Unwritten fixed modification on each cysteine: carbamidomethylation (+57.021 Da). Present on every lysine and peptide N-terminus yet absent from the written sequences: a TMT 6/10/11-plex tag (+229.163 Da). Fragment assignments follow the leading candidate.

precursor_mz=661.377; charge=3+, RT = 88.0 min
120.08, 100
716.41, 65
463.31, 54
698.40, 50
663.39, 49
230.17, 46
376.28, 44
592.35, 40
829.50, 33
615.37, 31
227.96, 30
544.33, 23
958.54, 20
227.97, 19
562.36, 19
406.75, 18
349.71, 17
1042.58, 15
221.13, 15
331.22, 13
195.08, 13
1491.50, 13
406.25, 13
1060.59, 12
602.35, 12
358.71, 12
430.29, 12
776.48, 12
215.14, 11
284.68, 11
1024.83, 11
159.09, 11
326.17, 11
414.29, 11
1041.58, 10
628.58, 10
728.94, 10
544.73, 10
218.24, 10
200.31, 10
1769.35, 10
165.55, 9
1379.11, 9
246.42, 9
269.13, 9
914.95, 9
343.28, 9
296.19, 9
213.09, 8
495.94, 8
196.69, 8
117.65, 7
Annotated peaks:
m/z 376.28: y1
m/z 463.31: y2
m/z 592.35: y3
m/z 663.39: y4
m/z 776.48: y5
m/z 331.22: b1
m/z 430.29: b2
m/z 544.33: b3
m/z 615.37: b4
m/z 716.41: b5
m/z 829.50: b6
m/z 958.54: b7
m/z 698.40: b5-18
m/z 1041.58: b8-18
m/z 215.14: int. TL
m/z 120.08: immonium F
m/z 230.17: whole tag
Best candidate: TVNATLETFLAESK
ID confidence: 99%
Also possible: none close
Modifications: only the fixed ones
Molecular formula: C83[13C]8H150N18[15N]2O28
Calculated mass: 1981.1138 Da
From protein: Kinesin-like protein Klp10A (Klp10A, Q960Z0)
Position in protein: 730-743
Measured neutral mass: 1981.109 Da
Order not shown by the fragments: T8-F9

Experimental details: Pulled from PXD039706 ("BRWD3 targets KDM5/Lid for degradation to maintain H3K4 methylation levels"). The sample was obtained from Drosophila melanogaster. The sample: material: embryos; time: 18-24 h after egg laying; extract: anti-HA immunoprecipitation; mixed conditions: BRWD3-HA IP and Oregon-R control IP, 3 replicates each. Enzyme: trypsin. Acquired on Orbitrap Fusion with HCD.